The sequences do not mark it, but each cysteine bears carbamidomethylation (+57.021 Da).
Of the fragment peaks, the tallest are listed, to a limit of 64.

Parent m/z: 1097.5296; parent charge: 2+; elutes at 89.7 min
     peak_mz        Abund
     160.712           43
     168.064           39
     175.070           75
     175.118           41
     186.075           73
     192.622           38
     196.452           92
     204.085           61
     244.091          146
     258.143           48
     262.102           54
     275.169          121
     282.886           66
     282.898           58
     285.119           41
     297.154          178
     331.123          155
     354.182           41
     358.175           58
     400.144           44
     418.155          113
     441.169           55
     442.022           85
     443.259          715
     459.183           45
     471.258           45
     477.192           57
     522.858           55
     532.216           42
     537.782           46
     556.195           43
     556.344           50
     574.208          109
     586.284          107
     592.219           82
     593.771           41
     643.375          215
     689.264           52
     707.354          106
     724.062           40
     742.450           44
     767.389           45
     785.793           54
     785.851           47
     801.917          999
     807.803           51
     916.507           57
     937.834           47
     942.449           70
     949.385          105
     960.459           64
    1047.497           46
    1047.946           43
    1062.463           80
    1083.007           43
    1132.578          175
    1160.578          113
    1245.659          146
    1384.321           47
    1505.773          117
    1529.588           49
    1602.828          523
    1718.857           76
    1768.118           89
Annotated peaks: {"y(15)^2+": 801.917, "y(4)": 443.259, "y(15)": 1602.828, "y(6)": 643.375, "int PAQ": 297.154, "y(11)": 1132.578, "b(4)-H2O": 331.123, "y(12)": 1245.659, "b(3)-H2O": 244.091, "y(2)": 275.169, "y(14)": 1505.773, "int SSQD": 418.155, "b(6)-H2O": 574.208, "int PPYLD": 586.284, "b(9)": 949.385, "b(6)": 592.219, "b(10)": 1062.463, "b(2)": 175.070, "int PPY": 358.175, "b(5)": 477.192, "y(9)": 916.507, "b(3)": 262.102, "b(7)": 689.264, "y(5)": 556.344, "y(2)-NH3": 258.143, "b(5)-H2O": 459.183, "int PPYL": 471.258, "y(7)": 742.450}
Match: SSSSQDPPYLDTSSVSLPAQK [0.99]
Modified residues: none
Chemical formula: C93H148N24O37
Monoisotopic mass: 2193.0437 Da
Precursor mass error: +0.4 ppm
Share of listed intensity explained: 70%
Cleavages seen: 13 of 20
Protein match: Ataxin-2-like protein (LOC115571262, A0A671YLL6)
Residues: 483-503
Organism: Sparus aurata
Stretches of unproven order: S4-Q5, P8-Y9, D11-T12, P18-A19, Q20-K21

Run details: Organism of origin: Sparus aurata. Experimental condition: material: skin mucus; treatment: hypoxia. Digestion enzyme: trypsin. Spectrometer: Q Exactive.